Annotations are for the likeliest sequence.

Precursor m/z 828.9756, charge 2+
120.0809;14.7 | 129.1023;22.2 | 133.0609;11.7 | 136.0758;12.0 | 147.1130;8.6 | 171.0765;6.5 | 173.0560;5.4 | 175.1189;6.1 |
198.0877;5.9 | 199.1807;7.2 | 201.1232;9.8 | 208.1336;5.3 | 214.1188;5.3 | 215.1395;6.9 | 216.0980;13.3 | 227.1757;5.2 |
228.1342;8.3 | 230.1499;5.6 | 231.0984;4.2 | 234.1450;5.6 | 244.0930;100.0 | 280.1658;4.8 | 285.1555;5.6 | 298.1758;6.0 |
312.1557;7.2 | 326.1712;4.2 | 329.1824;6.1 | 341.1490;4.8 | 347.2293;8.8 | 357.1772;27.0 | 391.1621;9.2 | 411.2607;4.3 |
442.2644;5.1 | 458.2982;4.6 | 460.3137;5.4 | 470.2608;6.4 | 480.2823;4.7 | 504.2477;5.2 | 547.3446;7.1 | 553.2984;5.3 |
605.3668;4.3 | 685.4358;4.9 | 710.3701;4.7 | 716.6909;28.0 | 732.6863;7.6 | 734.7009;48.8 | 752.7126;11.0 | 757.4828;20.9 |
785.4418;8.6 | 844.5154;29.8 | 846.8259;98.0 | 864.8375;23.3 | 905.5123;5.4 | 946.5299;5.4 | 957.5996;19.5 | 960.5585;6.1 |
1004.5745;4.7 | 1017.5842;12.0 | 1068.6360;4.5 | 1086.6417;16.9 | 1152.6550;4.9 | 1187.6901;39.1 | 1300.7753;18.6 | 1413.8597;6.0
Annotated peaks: b(2) 244.0930, y(11) 1187.6901, y(8) 844.5154, b(3) 357.1772, y(1)-H2O 129.1023, y(7) 757.4828, y(9) 957.5996, y(12) 1300.7753, y(10) 1086.6417, a(2) 216.0980, internal IS 201.1232, y(3) 347.2293, y(1) 147.1130, internal IL-CO 199.1807, y(5) 547.3446, internal LT 215.1395, b(4) 470.2608, a(3) 329.1824, y(13) 1413.8597, internal ISP 298.1758, y(2) 234.1450, y(4) 460.3137, b(5)-H2O 553.2984, internal IL 227.1757, a(4) 442.2644, internal ISP-H2O 280.1658, y(10)-H2O 1068.6360, internal ISPL 411.2607, internal TE 231.0984
Possible peptides:
  N[Deamidated]QILTEISPLSILSK 0.90
  NQ[Deamidated]ILTEISPLSILSK 0.10
Too few site-determining ions to place the modification firmly.
Modifications: deamidation on N1
Molecular formula: C74H129N17O25
Intensity explained: 51%
Observed mass: 1655.937 Da
Order not fixed by the main ion series: N1-Q2, P9-L10

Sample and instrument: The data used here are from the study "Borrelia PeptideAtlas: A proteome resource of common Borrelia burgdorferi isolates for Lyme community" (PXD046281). Source organism: Borreliella burgdorferi. Sample details: run type: fraction series; strain: B31-5A4; extract: total proteome, high pH reversed-phase fractionation; fraction: fraction 9.